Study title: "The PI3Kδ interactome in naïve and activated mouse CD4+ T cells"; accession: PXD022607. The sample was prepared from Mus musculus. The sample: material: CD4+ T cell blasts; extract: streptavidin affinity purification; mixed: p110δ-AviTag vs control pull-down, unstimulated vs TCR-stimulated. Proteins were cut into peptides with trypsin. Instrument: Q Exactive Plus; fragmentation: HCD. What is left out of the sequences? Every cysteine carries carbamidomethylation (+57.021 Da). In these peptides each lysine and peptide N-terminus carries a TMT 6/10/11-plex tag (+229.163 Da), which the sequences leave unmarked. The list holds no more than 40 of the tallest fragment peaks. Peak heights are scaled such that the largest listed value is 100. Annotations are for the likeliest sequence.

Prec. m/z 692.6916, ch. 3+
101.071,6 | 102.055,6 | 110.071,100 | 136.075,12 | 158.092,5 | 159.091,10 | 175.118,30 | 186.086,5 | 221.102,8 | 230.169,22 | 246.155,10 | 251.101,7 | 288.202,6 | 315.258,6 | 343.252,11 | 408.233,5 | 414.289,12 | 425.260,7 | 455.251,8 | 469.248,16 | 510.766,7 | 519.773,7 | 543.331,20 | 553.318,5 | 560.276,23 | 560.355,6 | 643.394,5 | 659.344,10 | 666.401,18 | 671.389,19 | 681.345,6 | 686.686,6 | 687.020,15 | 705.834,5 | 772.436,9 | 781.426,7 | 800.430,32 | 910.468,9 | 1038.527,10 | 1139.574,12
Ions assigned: 175.118 is y1, 288.202 is y2, 425.260 is y3, 553.318 is y4, 666.401 is y5, 781.426 is y6, 910.468 is y7, 1139.574 is y9, 343.252 is b1, 414.289 is b2, 543.331 is b3, 671.389 is b4, 800.430 is b5, 469.248 is b6^2+, 1038.527 is b7, 519.773 is b7^2+, 705.834 is b10^2+, 158.092 is y1-NH3, 408.233 is y3-NH3, 510.766 is b7-H2O^2+, 315.258 is a1, 643.394 is a4, 772.436 is a5, 686.686 is p-H2O^3+, 687.020 is p-NH3^3+, 101.071 is imm Q, 102.055 is imm E, 110.071 is imm H, 230.169 is cleaved tag
Leading candidate: IAEQEHTQEDLQHLR
Probability correct: 0.99
Monoisotopic mass: 2075.0599 Da; Precursor error: -3.3 ppm; Intensity explained: 80%; Neutral mass: 2075.053 Da